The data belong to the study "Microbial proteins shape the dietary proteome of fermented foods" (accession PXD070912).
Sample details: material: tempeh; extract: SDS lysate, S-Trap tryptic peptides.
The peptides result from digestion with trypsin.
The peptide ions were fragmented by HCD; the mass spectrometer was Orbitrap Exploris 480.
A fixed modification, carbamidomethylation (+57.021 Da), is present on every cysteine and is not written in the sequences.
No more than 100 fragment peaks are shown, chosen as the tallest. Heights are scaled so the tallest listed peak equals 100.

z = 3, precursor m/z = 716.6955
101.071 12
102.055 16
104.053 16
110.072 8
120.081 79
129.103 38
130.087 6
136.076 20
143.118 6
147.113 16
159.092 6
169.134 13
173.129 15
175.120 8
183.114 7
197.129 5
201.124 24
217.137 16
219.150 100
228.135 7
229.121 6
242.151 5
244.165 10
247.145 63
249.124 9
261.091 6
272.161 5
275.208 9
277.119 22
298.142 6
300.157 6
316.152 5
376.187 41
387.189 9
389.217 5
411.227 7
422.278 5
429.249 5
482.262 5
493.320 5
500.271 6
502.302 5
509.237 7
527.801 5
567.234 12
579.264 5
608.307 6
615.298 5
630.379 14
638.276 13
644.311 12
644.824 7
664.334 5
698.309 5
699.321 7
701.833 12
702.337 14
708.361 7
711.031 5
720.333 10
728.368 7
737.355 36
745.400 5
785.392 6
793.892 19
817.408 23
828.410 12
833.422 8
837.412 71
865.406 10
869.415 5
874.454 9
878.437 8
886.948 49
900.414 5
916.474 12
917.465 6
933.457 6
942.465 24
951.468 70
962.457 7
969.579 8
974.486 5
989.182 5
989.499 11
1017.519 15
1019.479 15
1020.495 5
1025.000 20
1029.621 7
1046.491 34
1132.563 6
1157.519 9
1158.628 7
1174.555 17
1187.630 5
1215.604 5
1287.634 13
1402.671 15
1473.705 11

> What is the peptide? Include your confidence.
1. VFEVSLADLQGDEDHAFKK - almost certain, 99%

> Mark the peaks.
| m/z | ion |
|---|---|
| 101.071 | Imm-Q |
| 102.055 | Imm-E |
| 110.072 | Imm-H |
| 120.081 | Imm-F |
| 129.103 | y_1-H2O+ |
| 130.087 | y_1-NH3+ |
| 147.113 | y_1+ |
| 173.129 | int. SL-CO |
| 183.114 | int. SL-H2O |
| 201.124 | int. SL |
| 219.150 | a_2+ |
| 229.121 | int. EV |
| 242.151 | int. LQ |
| 247.145 | b_2+ |
| 249.124 | int. FE-CO |
| 272.161 | int. SLA |
| 275.208 | y_2+ |
| 277.119 | int. FE |
| 298.142 | int. EVS-H2O |
| 300.157 | int. LAD |
| 316.152 | int. EVS |
| 376.187 | b_3+ |
| 387.189 | int. SLAD |
| 422.278 | y_3+ |
| 493.320 | y_4+ |
| 579.264 | y_10-NH3++ |
| 630.379 | y_5+ |
| 701.833 | y_12++ |
| 702.337 | y_12++ isotope |
| 728.368 | y_6-NH3+ |
| 737.355 | y_13++ |
| 745.400 | y_6+ |
| 785.392 | y_14-NH3++ |
| 793.892 | y_14++ |
| 828.410 | y_15-H2O++ |
| 837.412 | y_15++ |
| 874.454 | y_7+ |
| 878.437 | y_16-NH3++ |
| 886.948 | y_16++ |
| 942.465 | y_17-H2O++ |
| 951.468 | y_17++ |
| 1025.000 | y_18++ |
| 1046.491 | y_9+ |
| 1157.519 | y_10-NH3+ |
| 1174.555 | y_10+ |
| 1287.634 | y_11+ |
| 1402.671 | y_12+ |
| 1473.705 | y_13+ |
Apparently also in the isolation window: EHLEPNLEGLTVDEAIQNK (3+, m/z 717.03): y_3+ 389.217, y_4+ 502.302, b_4+ 509.237, b_6+ 720.333, y_7+ 817.408, b_7+ 833.422, y_8+ 916.474, b_8+ 962.457, y_9+ 1017.519, b_9+ 1019.479, b_10+ 1132.563, y_11+ 1187.630